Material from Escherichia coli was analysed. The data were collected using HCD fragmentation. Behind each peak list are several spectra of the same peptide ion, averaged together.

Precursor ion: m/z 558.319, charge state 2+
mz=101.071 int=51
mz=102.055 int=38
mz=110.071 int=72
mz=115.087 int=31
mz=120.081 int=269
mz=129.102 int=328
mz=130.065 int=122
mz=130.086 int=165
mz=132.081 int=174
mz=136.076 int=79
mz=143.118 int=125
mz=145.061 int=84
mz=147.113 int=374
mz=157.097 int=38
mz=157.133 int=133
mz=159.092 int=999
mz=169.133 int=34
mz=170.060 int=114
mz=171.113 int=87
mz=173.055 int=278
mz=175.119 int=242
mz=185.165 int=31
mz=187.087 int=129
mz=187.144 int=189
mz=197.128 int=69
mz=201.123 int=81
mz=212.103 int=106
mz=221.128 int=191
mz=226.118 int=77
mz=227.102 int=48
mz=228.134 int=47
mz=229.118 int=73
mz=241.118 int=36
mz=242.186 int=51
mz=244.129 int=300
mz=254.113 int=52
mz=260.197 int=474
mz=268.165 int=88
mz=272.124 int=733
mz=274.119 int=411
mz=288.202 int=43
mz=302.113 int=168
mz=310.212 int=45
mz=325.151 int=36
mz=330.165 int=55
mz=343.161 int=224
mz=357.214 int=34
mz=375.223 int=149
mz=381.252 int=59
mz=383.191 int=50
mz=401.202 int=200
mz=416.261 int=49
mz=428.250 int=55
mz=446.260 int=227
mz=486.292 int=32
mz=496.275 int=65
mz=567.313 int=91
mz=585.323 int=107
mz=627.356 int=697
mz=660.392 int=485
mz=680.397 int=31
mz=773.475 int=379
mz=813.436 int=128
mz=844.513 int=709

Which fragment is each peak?
147.11: y1; 260.20: y2; 375.22: y3; 446.26: y4; 660.39: y6; 773.48: y7; 844.51: y8; 173.06: b2; 272.12: b3; 343.16: b4; 129.10: y1-18; 130.09: y1-17; 242.19: y2-18; 357.21: y3-18; 428.25: y4-18; 254.11: b3-18; 325.15: b4-18; 145.06: a2; 244.13: a3; 143.12: int(VA-28); 157.10: int(GV); 171.11: int(VA); 201.12: int(DI-28); 228.13: int(GVA); 229.12: int(DI); 401.20: int(TIAD)

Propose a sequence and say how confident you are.
DGVALTIADIK
How sure: 99%